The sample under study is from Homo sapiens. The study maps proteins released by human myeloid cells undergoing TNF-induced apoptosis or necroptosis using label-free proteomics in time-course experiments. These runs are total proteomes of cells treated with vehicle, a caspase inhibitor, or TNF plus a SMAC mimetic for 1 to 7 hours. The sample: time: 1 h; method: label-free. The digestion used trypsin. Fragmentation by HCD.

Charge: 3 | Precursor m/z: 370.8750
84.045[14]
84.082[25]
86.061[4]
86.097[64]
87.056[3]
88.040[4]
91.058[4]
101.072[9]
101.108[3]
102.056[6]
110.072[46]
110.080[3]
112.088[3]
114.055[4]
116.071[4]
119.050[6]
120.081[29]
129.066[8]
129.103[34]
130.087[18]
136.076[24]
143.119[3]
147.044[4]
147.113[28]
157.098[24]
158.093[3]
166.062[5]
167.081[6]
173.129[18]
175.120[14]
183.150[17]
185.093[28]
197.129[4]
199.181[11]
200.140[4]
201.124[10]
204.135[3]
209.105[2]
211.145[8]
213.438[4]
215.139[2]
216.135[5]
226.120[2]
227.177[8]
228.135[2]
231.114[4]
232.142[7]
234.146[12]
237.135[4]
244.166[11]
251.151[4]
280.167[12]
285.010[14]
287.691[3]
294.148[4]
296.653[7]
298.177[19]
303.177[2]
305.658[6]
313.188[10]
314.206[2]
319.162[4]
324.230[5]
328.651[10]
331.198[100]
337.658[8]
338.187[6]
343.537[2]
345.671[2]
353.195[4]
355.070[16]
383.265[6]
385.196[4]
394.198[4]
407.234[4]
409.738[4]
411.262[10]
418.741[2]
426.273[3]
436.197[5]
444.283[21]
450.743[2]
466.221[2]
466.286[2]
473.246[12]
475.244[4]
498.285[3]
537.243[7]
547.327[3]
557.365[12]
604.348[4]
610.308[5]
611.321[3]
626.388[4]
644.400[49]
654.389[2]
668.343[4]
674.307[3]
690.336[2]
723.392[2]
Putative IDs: {"PLLLHTGM(ox)GR": "80%", "another sequence or form": "20%"}
Interpreted peaks: {"86.097": "immonium L/I", "110.072": "immonium H", "112.088": "immonium R-NH3", "158.093": "y1-NH3+", "175.120": "y1+", "183.150": "a2+", "211.145": "b2+", "232.142": "y2+", "287.691": "b5++", "305.658": "y6-CH4SO++", "324.230": "b3+", "328.651": "y6-H2O++", "337.658": "y6++", "385.196": "y7-H2O++", "394.198": "y7++", "418.741": "y8-CH4SO++", "436.197": "y4+", "450.743": "y8++", "473.246": "y5-CH4SO+", "537.243": "y5+", "610.308": "y6-CH4SO+", "674.307": "y6+", "723.392": "y7-CH4SO+"}